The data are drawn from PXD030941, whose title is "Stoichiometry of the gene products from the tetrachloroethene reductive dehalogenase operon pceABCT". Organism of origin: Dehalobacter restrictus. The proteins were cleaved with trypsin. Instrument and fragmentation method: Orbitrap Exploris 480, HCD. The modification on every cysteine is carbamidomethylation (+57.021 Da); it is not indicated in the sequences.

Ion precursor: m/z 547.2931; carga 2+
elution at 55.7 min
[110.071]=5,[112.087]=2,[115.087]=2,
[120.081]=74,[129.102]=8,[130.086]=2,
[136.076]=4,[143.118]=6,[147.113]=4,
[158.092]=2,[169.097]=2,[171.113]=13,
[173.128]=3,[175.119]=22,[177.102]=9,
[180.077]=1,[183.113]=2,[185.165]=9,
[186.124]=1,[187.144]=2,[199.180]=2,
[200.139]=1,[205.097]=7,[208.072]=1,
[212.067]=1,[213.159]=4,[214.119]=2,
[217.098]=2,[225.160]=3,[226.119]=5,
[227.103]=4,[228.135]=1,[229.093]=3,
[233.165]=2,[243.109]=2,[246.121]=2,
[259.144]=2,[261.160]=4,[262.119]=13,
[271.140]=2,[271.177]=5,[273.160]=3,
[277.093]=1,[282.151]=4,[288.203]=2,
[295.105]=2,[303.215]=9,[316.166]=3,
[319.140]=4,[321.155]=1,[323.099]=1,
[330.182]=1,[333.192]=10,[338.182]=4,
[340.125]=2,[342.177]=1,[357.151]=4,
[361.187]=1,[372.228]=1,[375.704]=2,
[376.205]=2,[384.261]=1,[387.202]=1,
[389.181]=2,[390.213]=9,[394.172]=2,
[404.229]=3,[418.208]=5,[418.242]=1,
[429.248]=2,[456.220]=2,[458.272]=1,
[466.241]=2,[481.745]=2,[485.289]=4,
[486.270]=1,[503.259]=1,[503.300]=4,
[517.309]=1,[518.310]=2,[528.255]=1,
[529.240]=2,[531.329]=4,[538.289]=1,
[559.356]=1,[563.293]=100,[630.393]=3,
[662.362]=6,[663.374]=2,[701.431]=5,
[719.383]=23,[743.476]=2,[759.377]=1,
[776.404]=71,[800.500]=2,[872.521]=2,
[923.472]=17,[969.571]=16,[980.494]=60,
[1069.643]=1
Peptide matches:
  IGFGGVPQYR - 0.99
Modifications: none
Formula: C51H76N14O13
Theoretical neutral mass: 1092.5716 Da
Mass error: +0.0 ppm
Matched intensity: 68%
Cleavages seen: 9 of 9
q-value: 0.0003
Protein: Restriction endonuclease (GQ588_03695, A0A857DEX7)
Organism: Dehalobacter restrictus
Measured neutral mass: 1092.572 Da
Order not shown by the fragments: none
Annotation: 175.119 = y1; 338.182 = y2; 466.241 = y3; 563.293 = y4; 662.362 = y5; 719.383 = y6; 776.404 = y7; 923.472 = y8; 980.494 = y9; 171.113 = b2; 158.092 = y1-NH3; 321.155 = y2-NH3; 759.377 = y7-NH3; 143.118 = a2; 538.289 = p-H2O^2; 177.102 = int. GF-CO; 205.097 = int. GF; 214.119 = int. GGV; 226.119 = int. PQ; 262.119 = int. GFG; 319.140 = int. GFGG; 361.187 = int. FGGV; 389.181 = int. PQY; 112.087 = imm(R-NH3); 120.081 = imm(F); 136.076 = imm(Y)
Further peaks fit a co-eluting peptide: IVNNQVPEILVDKR, 3+, precursor 546.32. Ions: 213.159 = b2; 303.215 = y2; 418.242 = y3; 517.309 = y4; 630.393 = y5; 743.476 = y6; 872.521 = y7; 969.571 = y8